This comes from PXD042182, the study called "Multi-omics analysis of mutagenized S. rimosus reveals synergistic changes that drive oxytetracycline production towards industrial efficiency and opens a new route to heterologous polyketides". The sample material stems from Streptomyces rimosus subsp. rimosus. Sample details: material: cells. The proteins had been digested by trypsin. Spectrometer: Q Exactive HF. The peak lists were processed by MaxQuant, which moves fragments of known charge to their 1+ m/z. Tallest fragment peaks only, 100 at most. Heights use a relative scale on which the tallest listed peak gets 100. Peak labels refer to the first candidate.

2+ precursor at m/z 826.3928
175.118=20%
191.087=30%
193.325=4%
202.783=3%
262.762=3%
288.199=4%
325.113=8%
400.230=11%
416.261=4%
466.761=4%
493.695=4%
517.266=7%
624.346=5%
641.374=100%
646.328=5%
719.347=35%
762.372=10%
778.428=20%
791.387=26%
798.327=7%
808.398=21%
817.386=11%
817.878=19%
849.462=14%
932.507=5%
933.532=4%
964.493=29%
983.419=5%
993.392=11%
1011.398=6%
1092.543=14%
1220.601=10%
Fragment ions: 175.118 (y1 +R), 288.199 (y2 +I), 416.261 (y3 +Q), 641.374 (y5 +PQ), 778.428 (y6 +H), 849.462 (y7 +A), 964.493 (y8 +D), 1092.543 (y9 +Q), 1220.601 (y10 +Q), 646.328 (y11 2+ +A), 1011.398 (b10), 624.346 (y5-NH3), 993.392 (b10-H2O), 817.386 (p-H2O 2+), 817.878 (p-NH3 2+)
Interpretation: EGSSAQQDAHPQQIR [0.99]
PTMs: none
Calculated mass: 1650.7710 Da
Backbone bonds with an ion: 10 of 14
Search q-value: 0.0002
Protein: Tetracycline repressor protein class E (tetR2, A0ABY3YZA9)
Residues: 206-220
Species: Streptomyces rimosus
Measured neutral mass: 1650.771 Da